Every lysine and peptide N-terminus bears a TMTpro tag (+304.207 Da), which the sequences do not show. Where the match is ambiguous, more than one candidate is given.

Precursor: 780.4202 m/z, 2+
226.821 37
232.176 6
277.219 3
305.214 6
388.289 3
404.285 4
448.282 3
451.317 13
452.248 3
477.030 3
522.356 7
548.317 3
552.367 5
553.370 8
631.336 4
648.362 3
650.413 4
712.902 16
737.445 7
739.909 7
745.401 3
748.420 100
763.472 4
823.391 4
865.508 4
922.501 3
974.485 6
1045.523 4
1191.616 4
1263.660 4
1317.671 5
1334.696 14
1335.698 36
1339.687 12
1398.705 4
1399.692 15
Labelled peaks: 305.214 -> tag ion | 451.317 -> y1 | 452.248 -> b1 | 522.356 -> y2 | 631.336 -> b3-CH4SO | 650.413 -> y3 | 737.445 -> y4 | 748.420 -> precursor-CH4SO++ | 823.391 -> b4 | 865.508 -> y5 | 974.485 -> b6-CH4SO | 1045.523 -> b7-CH4SO
Candidate peptides:
- M[+15.9949]NEQSQAK - 0.90
Molecular formula: C52[13C]14H112N14[15N]4O22S
Precursor mass error: -0.8 ppm
Bonds covered: 6 of 7
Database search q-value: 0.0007
Neutral mass: 1558.826 Da

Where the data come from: Protease: trypsin. Instrument used: Orbitrap Fusion Lumos.